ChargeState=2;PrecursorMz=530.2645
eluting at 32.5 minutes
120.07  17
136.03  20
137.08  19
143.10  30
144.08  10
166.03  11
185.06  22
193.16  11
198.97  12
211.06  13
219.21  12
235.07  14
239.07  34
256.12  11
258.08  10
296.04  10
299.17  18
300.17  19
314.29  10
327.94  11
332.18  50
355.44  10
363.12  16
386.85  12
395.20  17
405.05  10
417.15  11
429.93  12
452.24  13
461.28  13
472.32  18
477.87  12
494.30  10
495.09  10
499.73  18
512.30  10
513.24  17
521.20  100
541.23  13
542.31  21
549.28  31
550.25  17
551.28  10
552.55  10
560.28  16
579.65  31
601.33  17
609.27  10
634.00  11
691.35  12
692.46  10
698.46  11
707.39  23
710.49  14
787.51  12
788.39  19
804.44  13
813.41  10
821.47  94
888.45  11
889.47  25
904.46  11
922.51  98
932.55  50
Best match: HTNFVEFR(+10.01)
Conf.: 0.99
PTMs: a heavy SILAC label on R8
Monoisotopic mass: 1058.5173 Da
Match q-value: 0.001
Order not fixed by the main ion series: none
Fragment assignments: 120.07 immonium F; 185.06 y1; 211.06 a2; 239.07 b2; 332.18 y2; 461.28 y3; 521.20 precursor-H2O 2+; 542.31 y4-H2O; 560.28 y4; 707.39 y5; 821.47 y6; 904.46 y7-H2O; 922.51 y7

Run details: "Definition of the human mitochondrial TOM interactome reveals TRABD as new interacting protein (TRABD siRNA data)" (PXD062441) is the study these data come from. Biological source: Homo sapiens. Conditions of this sample: strain: HEK293 Flp-In T-REx; material: whole cell lysate; medium: SILAC DMEM high glucose with 10% dialyzed FBS; time: 72 h after siRNA transfection; silac mix: TRABD siRNA versus non-targeting siRNA. The enzyme used for digestion was trypsin. Fragmentation: HCD; instrument: Orbitrap Ascend. Fragment m/z values are accurate only to about 0.5.